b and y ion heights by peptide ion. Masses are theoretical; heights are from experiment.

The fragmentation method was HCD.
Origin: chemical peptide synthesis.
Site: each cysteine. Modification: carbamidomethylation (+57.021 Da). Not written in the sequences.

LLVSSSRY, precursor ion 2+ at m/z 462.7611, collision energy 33
182.081 10 y1
227.175 36 b2
326.244 1 b3
338.182 2 y2
425.214 3 y3
512.246 13 y4
599.278 67 y5
698.347 100 y6
811.431 18 y7

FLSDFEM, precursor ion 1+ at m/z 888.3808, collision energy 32
150.058 10 y1
261.160 100 b2
279.101 11 y2
348.192 19 b3
426.169 12 y3
463.219 43 b4
610.287 10 b5

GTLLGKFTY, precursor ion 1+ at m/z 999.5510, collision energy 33
159.076 4 b2
182.081 2 y1
272.160 59 b3
283.129 7 y2
385.245 34 b4
430.197 7 y3
442.266 21 b5
558.292 38 y4
570.361 18 b6
615.314 46 y5
717.429 100 b7
728.398 14 y6
818.477 30 b8
841.482 7 y7